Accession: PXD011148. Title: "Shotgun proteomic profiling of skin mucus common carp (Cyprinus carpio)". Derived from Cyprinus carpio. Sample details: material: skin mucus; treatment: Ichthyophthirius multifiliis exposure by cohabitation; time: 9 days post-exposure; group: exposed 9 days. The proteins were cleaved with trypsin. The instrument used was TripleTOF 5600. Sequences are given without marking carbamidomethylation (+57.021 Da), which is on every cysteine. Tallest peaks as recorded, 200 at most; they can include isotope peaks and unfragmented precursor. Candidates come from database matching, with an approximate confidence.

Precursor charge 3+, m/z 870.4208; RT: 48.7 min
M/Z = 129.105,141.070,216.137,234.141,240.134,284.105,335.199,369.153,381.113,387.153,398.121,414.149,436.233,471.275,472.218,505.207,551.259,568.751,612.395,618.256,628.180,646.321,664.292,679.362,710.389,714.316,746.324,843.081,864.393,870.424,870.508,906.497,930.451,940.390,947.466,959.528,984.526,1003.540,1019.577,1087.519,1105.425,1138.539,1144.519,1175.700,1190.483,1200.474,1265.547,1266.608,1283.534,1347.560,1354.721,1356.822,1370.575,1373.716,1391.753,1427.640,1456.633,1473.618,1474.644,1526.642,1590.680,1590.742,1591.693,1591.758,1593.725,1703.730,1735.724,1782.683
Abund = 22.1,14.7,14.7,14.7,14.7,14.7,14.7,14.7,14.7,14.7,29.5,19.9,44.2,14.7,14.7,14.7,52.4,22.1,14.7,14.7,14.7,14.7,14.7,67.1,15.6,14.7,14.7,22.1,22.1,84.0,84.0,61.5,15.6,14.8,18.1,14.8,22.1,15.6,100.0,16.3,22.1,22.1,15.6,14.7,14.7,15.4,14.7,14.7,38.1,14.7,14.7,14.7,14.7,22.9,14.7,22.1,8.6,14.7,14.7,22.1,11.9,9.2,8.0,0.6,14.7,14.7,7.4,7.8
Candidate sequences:
- EGNDLYHEM[Oxidation]IESGVINLKDTTSK | 0.90
Modified residues: oxidation on M9
Bonds covered: 10 of 22
Assigned peaks: [(234.141, "y(2)"), (335.199, "y(3)"), (436.233, "y(4)"), (551.259, "y(5)"), (679.362, "y(6)"), (906.497, "y(8)"), (1019.577, "y(9)"), (1391.753, "y(13)"), (1105.425, "b(9)"), (1347.560, "b(11)"), (1590.680, "b(14)"), (1703.730, "b(15)"), (1087.519, "b(19)²⁺"), (216.137, "y(2)-H2O"), (1373.716, "y(13)-H2O"), (940.390, "b(8)-H2O"), (1473.618, "b(13)-H2O"), (870.424, "precursor³⁺"), (1591.693, "b(14) M+1")]